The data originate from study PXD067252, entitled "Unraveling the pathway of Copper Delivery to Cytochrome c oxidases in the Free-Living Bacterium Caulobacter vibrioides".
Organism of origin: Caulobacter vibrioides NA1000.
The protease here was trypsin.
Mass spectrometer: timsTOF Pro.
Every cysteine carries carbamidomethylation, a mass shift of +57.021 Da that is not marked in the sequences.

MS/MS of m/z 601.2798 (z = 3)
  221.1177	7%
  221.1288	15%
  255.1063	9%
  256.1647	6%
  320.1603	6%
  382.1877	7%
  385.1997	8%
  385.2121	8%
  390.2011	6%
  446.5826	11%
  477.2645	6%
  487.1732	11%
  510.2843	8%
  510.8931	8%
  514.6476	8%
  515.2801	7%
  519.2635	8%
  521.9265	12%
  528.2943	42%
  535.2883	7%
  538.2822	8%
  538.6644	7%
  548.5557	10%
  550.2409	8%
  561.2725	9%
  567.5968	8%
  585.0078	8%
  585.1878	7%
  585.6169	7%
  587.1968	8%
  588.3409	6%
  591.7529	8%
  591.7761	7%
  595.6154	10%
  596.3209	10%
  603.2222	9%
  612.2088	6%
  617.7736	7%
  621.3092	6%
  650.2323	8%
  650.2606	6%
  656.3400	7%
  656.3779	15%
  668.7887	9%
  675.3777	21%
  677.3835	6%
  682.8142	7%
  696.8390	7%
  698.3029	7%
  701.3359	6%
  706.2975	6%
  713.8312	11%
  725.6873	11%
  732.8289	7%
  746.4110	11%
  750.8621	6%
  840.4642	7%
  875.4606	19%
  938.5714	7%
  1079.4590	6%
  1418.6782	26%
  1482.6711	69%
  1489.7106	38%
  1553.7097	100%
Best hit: TFAGGADDYM(+15.99)TKPFHK
P(correct): 90%
Modified residues: oxidation on M10
Elemental formula: C81H116N20O25S
Precursor error: +1.9 ppm
Matched intensity: 42%
Bond coverage: 4 of 15
Protein match: Cell cycle transcriptional regulator CtrA (ctrA, B8H358)
Location: 90-105
Protein's organism: Caulobacter vibrioides
Measured neutral mass: 1800.818 Da
Order not shown by the fragments: G4-K12, P13-K16
Interpreted peaks: 1553.7097 is y14 | 1482.6711 is y13 | 528.2943 is y4 | 1489.7106 is y14-CH4SO | 1418.6782 is y13-CH4SO | 221.1288 is a2 | 510.2843 is y4-H2O | 567.5968 is y15^3 | 732.8289 is y13-H2O^2 | 382.1877 is int PFH | 320.1603 is b3
Likely interfering peptide: LAAAEASIQTAR/2 at m/z 601.33, with 256.1647 is b3 | 675.3777 is y6 | 746.4110 is y7 | 875.4606 is y8